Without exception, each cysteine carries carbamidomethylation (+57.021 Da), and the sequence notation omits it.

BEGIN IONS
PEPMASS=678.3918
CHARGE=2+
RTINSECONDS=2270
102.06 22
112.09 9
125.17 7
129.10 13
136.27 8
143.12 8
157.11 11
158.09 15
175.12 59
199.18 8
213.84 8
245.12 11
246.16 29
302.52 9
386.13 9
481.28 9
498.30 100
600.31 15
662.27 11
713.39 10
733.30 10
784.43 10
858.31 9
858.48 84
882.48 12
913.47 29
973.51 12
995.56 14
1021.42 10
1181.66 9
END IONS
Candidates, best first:
- RLLDQGAAGLVSR	probable
Monoisotopic mass: 1354.7681 Da; Error: +0.7 ppm; Explained intensity: 62%; Backbone bonds with an ion: 5 of 12; Precursor neutral mass: 1354.769 Da; Order taken from the database: R1-L3, Q5-G9, V11-S12
Labelled peaks:
112.09	R-NH3 immonium
157.11	y1-H2O+
158.09	y1-NH3+
175.12	y1+
245.12	y2-NH3+
481.28	b4-NH3+
498.30	b4+
713.39	y8-NH3+
858.48	y9+
882.48	b9+
973.51	y10+
995.56	b10+
1181.66	b12+

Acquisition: Sample organism: Microbacterium sp. Protease used: trypsin. These spectra were measured on Q Exactive HF.